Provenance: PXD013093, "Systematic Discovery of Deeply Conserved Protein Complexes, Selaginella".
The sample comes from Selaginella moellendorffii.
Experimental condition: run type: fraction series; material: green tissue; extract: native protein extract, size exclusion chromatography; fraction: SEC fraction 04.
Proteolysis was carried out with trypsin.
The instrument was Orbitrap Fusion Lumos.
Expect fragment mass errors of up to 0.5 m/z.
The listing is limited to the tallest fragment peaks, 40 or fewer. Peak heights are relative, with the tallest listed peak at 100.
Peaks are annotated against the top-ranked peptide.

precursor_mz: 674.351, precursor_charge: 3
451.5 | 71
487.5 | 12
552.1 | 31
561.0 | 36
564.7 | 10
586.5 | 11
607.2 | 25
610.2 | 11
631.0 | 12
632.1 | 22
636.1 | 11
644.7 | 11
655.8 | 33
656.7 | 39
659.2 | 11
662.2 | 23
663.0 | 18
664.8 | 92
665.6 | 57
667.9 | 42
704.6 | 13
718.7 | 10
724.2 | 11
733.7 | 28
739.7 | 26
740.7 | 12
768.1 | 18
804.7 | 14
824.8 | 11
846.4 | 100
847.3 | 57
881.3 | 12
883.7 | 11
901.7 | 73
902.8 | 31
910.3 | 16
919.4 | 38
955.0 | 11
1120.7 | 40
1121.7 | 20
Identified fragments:
451.5 → y8++
487.5 → y4
561.0 → b11++
586.5 → y5
636.1 → b13-H2O++
718.7 → b14++
733.7 → y6
768.1 → b15++
804.7 → y7
824.8 → b16++
881.3 → b17++
883.7 → y16++ or y8-H2O
901.7 → y8
902.8 → y8 isotope
910.3 → y17-H2O++
919.4 → y17++
1120.7 → b11
1121.7 → b11 isotope
Call: LAANM(+15.99)KDESGSPAFVLINK
Assignment confidence: very strong, 99%
Other contenders: none
Modifications: oxidation on M5
Calculated mass: 2020.0299 Da
Bond coverage: 8 of 18
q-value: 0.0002
Precursor neutral mass: 2020.031 Da
Stretches of unproven order: L1-A2, A3-S11, N18-K19